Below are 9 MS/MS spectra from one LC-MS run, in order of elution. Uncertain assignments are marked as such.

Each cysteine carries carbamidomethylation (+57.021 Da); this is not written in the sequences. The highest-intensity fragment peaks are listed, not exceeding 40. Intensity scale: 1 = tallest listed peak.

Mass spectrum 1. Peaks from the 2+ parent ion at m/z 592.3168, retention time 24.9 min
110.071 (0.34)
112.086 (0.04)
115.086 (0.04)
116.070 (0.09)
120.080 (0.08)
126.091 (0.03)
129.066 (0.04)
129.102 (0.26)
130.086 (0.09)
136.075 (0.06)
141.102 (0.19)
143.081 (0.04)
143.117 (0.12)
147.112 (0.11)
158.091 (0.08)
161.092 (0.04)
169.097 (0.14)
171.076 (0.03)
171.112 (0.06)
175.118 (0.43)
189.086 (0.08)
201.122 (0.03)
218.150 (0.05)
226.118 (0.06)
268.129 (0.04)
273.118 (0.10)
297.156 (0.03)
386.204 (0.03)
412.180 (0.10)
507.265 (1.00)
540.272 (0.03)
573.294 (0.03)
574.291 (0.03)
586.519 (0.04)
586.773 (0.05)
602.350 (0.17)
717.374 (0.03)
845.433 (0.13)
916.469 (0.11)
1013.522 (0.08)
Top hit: AVPAGADPSTVAK (confidence 99%)
Elemental formula: C51H86N14O18; Protein match: AT-rich interactive domain-containing protein 2 (ARID2, Q68CP9); Taxon: Homo sapiens; Termini: one end was not made by the enzyme
Peak annotations: internal-AG (129.066); y1-H2O (129.102); y1-NH3 (130.086); internal-PA-CO (141.102); a2 (143.117); y1 (147.112); internal-ST-CO (161.092); internal-PA (169.097); internal-ST-H2O (171.076); b2 (171.112); internal-ST (189.086); y2-NH3 (201.122); y2 (218.150); internal-PAG (226.118); internal-PAGA (297.156); internal-PAGAD (412.180); y11(2+) (507.265); y6 (602.350); y7 (717.374); y9 (845.433); y10 (916.469); y11 (1013.522)

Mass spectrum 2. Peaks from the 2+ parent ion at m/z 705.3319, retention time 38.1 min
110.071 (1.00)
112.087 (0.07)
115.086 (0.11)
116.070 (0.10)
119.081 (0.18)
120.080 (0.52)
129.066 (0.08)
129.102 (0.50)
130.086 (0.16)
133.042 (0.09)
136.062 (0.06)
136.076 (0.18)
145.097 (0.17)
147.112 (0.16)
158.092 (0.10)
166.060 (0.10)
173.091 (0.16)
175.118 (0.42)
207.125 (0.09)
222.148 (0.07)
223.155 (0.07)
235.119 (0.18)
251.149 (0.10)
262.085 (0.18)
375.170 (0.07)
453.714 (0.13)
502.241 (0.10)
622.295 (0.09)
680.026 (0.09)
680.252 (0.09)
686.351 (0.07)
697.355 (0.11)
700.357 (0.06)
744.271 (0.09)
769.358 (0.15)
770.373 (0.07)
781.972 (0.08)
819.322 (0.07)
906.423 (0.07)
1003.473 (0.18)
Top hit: TAFSPHFSCISR (confidence 99%)
Elemental formula: C62H92N18O18S; Protein match: INO80 complex subunit D (INO80D, Q53TQ3); Taxon: Homo sapiens; Termini: one end was not made by the enzyme
Peak annotations: Imm-H (110.071); Imm-R-NH3 (112.087); Imm-F (120.080); Imm-C(cam) (133.042); a2 (145.097); y1-NH3 (158.092); b2 (173.091); y1 (175.118); internal-PH-CO (207.125); internal-PH (235.119); y7(2+) (453.714); y8(2+) (502.241); y5 (622.295); y6 (769.358); y7 (906.423); y8 (1003.473)

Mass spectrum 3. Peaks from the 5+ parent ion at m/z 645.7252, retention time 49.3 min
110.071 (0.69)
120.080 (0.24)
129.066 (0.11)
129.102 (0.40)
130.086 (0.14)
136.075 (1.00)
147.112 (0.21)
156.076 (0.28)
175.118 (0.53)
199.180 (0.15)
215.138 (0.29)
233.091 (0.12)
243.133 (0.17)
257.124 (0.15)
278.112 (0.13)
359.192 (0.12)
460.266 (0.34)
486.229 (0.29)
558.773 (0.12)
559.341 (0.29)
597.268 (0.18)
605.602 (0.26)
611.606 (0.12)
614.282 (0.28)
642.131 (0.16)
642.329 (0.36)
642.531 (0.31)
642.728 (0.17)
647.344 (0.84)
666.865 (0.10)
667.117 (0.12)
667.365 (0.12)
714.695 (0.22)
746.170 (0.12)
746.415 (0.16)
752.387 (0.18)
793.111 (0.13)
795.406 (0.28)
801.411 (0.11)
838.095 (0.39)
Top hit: LIEHPSSSHQMLSEIRPQAIEQVQTQTH (confidence 90%)
Elemental formula: C137H222N42O46S; Protein match: AT-rich interactive domain-containing protein 2 (ARID2, Q68CP9); Taxon: Homo sapiens; Termini: one end was not made by the enzyme
Peak annotations: Imm-H (110.071); y2(2+) (129.066); y1 (156.076); a2 (199.180); y2 (257.124); y4 (486.229); b10(2+) (558.773); y5-NH3 (597.268); y5 (614.282); p-H2O(5+) (642.131); p-NH3(5+) (642.329); p-NH3(5+) 13C (642.531); p-NH3(5+) 13C2 (642.728); b19(3+) (714.695); b20(3+) (752.387); b21(3+) (795.406); b22(3+) (838.095)

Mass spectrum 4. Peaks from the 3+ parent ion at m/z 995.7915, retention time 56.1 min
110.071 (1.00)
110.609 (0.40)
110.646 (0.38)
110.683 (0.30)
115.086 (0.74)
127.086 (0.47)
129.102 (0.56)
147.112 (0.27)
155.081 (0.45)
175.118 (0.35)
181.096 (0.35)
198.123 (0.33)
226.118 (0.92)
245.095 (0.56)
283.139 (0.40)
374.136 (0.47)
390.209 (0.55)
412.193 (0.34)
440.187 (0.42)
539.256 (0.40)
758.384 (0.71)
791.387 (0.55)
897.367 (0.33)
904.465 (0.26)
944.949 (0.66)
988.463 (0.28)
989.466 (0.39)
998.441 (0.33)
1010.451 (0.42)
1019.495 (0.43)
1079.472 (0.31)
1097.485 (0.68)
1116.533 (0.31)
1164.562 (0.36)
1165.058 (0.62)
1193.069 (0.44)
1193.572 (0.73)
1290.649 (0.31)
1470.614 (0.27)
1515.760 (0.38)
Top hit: TSNHVGN[Deamidated]GEISPM[Oxidation]EPQGTLDITQQDTAK (confidence 85%)
Elemental formula: C122H197N35O50S; Protein match: AT-rich interactive domain-containing protein 2 (ARID2, Q68CP9); Taxon: Homo sapiens
Peak annotations: Imm-H (110.071); y1-H2O (129.102); y1 (147.112); internal-PQ-CO (198.123); internal-PQ (226.118); internal-PM[Oxidation] (245.095); internal-PQG (283.139); internal-PM[Oxidation]E (374.136); a4 (412.193); b4 (440.187); b5 (539.256); y14(2+) (758.384); y7 (791.387); b9 (897.367); y8 (904.465); y17(2+) (944.949); y18(2+) (988.463); b10 (1010.451); y9 (1019.495); b11-H2O (1079.472); b11 (1097.485); y12 (1290.649); b14 (1470.614); y14 (1515.760)

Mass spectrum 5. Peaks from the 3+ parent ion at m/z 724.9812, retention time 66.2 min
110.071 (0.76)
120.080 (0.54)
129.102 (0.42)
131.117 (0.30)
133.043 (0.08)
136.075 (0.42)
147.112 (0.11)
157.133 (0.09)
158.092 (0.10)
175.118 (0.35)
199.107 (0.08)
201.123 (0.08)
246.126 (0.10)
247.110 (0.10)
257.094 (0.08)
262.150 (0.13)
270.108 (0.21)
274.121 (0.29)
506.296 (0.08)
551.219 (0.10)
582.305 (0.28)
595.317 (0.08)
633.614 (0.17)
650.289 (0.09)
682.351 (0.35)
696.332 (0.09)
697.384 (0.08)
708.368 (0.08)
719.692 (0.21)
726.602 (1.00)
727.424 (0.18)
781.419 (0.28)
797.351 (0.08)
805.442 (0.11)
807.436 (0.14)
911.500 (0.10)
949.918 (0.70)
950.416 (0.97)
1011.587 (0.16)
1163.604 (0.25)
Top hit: LCPENFRDEDVFVCESR via the M+1 peak (confidence 65%); else LCPEN[Deamidated]FRDEDVFVCESR (confidence 15%)
Peak annotations, taking the likeliest candidate: Imm-F (120.080); Imm-C(cam) (133.043); y1-NH3 (158.092); y1 (175.118); a2 (246.126); y2 (262.150); b2 (274.121); y4 (551.219); y15(3+) (633.614); y5 (650.289); y6 (797.351); y15(2+) (949.918); y15(2+) 13C (950.416)

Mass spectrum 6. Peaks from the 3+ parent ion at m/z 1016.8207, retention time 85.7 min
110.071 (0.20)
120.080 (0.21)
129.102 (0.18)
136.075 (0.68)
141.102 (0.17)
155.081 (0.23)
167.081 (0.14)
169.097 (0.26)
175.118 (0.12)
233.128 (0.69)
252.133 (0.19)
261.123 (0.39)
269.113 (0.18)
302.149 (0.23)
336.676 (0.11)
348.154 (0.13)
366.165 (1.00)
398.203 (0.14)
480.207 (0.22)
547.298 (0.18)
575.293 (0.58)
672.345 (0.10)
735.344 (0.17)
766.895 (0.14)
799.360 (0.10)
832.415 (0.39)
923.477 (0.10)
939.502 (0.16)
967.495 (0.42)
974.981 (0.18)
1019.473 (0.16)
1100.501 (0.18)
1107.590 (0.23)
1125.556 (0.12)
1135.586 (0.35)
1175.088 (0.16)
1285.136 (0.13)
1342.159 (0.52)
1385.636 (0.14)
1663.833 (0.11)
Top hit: RPSYAPPPTPAPATQMPSTPGFVGYNPYS (confidence 90%)
Elemental formula: C140H202N34O41S; Protein match: SWI/SNF-related matrix-associated actin-dependent regulator of chromatin subfamily E member 1 (SMARCE1, Q969G3); Taxon: Homo sapiens; Termini: one end was not made by the enzyme
Peak annotations: Imm-F (120.080); Imm-Y (136.075); internal-AP-CO (141.102); internal-PG (155.081); internal-AP (169.097); internal-PY-CO (233.128); internal-PY (261.123); y2 (269.113); internal-PGF (302.149); b6(2+) (336.676); y3-H2O (348.154); y3 (366.165); internal-PATQ (398.203); y4 (480.207); a5 (547.298); b5 (575.293); b6 (672.345); b15(2+) (766.895); y7 (799.360); b16(2+) (832.415); a9 (939.502); b9 (967.495); b19(2+) (974.981); y10 (1100.501); a11 (1107.590); b22(2+) (1125.556); b11 (1135.586); b23(2+) (1175.088); b25(2+) (1285.136); b26(2+) (1342.159); y13 (1385.636); b16 (1663.833)

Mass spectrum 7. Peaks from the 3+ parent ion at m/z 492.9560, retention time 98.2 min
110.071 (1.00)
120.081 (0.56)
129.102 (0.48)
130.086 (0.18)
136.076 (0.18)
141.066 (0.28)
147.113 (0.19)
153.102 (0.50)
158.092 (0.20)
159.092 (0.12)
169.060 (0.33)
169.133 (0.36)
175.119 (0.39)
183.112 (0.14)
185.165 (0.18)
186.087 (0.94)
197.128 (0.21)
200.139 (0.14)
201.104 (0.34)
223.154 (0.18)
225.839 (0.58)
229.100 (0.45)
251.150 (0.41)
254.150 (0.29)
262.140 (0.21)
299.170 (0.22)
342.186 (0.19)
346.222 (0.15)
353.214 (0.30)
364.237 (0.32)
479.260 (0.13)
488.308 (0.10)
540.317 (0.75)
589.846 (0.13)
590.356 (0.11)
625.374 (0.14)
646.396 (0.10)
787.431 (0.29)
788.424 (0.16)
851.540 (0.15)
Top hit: ANLVPMIIHLLDK (confidence 99%)
Elemental formula: C68H117N17O17S; Protein match: Importin subunit alpha-3 (KPNA4, O00629); Taxon: Homo sapiens; Termini: one end was not made by the enzyme
Peak annotations: Imm-H (110.071); y1-H2O (129.102); y1-NH3 (130.086); y1 (147.113); a2 (158.092); b2-NH3 (169.060); b2 (186.087); y2 (262.140); b3 (299.170); internal-PMI (342.186); internal-IIH (364.237); internal-HLLD (479.260); y4 (488.308); y9(2+) (540.317); y10(2+) (589.846); y5 (625.374); y11(2+) (646.396); y7 (851.540)

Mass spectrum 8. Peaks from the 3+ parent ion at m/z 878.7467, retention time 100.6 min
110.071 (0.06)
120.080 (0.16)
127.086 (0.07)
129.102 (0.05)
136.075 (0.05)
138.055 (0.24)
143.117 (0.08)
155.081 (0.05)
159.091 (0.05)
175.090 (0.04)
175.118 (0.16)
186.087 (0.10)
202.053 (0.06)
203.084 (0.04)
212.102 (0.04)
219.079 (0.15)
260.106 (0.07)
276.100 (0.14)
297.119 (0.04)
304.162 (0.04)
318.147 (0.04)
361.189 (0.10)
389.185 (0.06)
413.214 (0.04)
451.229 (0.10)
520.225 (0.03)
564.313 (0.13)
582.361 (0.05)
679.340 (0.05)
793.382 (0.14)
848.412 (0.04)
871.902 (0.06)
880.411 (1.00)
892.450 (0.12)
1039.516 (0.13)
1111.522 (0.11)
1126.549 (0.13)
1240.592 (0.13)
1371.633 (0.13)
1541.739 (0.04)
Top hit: ANAGVFDDTLGSFSTVFGEEWKEK (confidence 60%)
Peak annotations: Imm-F (120.080); y1-H2O (129.102); Imm-W (159.091); b2 (186.087); b4-NH3 (297.119); b5 (413.214); y21(3+) (793.382); y6 (848.412); y19(2+) (1111.522)

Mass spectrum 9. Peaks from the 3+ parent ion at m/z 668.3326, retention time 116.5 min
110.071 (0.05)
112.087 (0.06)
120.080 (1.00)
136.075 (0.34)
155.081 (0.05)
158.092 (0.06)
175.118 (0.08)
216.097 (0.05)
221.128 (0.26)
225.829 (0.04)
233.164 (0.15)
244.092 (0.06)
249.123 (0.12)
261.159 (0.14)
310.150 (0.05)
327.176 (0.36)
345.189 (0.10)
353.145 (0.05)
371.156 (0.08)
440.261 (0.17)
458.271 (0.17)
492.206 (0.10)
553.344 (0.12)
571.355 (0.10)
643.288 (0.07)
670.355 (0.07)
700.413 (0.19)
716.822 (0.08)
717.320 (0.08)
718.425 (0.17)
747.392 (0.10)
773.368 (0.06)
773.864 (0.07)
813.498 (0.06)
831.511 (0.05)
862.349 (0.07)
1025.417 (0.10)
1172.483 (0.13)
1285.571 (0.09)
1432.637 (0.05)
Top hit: TFNEPGSEYFIFLLST[Dehydrated]R (confidence 50%); else TFNEPGSEYFIFLLS[Dehydrated]TR (confidence 40%)
Protein match: SWI/SNF-related matrix-associated actin-dependent regulator of chromatin subfamily A member 4 (SMARCA4, P51532); Taxon: Homo sapiens
Peak annotations, taking the likeliest candidate: Imm-R-NH3 (112.087); Imm-F (120.080); Imm-Y (136.075); internal-PG (155.081); y1-NH3 (158.092); y1 (175.118); internal-NE-CO (216.097); a2 (221.128); internal-FI-CO (233.164); internal-NE (244.092); b2 (249.123); internal-FI (261.159); y3-H2O (327.176); y3 (345.189); internal-EPGS (371.156); y4-H2O (440.261); y4 (458.271); b4 (492.206); y5-H2O (553.344); y5 (571.355); y11-H2O(2+) (670.355); y6-H2O (700.413); y6 (718.425); y13-H2O(2+) (747.392); y7-H2O (813.498); y7 (831.511); b8 (862.349); b9 (1025.417); b10 (1172.483); b11 (1285.571); b12 (1432.637)

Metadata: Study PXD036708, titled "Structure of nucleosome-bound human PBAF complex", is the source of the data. Taxonomy: Homo sapiens. The peptides result from digestion with trypsin. MS2 spectra: HCD, acquired on Q Exactive.